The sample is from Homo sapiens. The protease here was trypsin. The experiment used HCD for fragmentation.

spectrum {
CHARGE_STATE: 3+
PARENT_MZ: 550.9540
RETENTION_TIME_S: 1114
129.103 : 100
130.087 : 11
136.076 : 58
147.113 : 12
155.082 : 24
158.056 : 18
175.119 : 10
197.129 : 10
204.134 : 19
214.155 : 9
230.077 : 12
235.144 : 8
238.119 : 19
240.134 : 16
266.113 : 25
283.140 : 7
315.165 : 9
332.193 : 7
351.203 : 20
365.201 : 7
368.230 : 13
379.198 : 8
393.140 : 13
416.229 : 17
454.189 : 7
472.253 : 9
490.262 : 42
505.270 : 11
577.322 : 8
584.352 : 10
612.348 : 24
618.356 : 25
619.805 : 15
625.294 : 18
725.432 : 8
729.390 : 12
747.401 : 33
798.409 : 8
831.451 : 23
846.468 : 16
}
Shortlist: {"(+43.01)-KQINDYVEKGTQGK": 0.99}
Modified residues: carbamylation on the N-terminus; Formula: C70H115N21O25; Calculated monoisotopic mass: 1649.8373 Da; Share of listed intensity explained: 60%; Cleavages seen: 9 of 13; From protein: Alpha-1-antitrypsin (SERPINA1, P01009); Protein's organism: Homo sapiens; Neutral mass: 1649.840 Da; Stretches of unproven order: K1-I3, N4-D5, G10-T11
Marked peaks: y1+ (147.113), y2+ (204.134), y3+ (332.193), y5+ (490.262), y6+ (618.356), y7+ (747.401), y8+ (846.468), y9++ (505.270), y11++ (619.805), y1-H2O+ (129.103), y1-NH3+ (130.087), y3-NH3+ (315.165), y5-H2O+ (472.253), y7-H2O+ (729.390), y7-H2O++ (365.201), b2-NH3+ (283.140), b5-NH3+ (625.294), internal-ND (230.077), internal-NDY (393.140), immonium Y (136.076)